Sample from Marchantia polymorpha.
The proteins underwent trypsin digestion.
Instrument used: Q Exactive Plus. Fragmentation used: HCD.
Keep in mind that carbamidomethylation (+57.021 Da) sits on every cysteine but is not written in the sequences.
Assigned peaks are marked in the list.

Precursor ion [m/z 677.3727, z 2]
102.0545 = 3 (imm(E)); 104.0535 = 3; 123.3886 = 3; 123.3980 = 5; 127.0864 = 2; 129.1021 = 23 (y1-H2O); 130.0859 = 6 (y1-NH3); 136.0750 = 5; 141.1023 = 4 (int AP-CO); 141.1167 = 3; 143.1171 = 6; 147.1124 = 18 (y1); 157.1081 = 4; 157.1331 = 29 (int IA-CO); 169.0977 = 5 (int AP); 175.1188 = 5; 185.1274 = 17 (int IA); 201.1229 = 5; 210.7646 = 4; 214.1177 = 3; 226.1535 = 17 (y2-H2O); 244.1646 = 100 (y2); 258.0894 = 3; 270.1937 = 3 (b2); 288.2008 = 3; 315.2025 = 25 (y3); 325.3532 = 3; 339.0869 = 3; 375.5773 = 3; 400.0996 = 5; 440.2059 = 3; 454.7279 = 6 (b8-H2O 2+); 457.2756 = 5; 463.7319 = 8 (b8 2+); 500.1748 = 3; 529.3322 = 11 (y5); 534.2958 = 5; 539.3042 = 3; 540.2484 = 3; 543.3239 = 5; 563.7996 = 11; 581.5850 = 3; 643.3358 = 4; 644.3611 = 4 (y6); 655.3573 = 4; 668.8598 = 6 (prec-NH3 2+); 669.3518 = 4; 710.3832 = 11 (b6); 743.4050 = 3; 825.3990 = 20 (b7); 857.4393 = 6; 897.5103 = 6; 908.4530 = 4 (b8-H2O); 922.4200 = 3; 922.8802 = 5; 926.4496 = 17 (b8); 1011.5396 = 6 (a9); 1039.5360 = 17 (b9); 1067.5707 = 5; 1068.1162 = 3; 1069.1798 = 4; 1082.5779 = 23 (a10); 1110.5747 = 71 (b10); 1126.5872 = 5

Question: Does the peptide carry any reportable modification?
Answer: Modifications to report: none.

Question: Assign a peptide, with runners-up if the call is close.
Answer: RLPEVDDTIAPK
How sure: near certain

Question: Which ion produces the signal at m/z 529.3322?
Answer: The identity of the m/z 529.3322 peak is y5: the last 5 residues (TIAPK), charge 1+.

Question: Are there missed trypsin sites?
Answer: 1 found, after R1.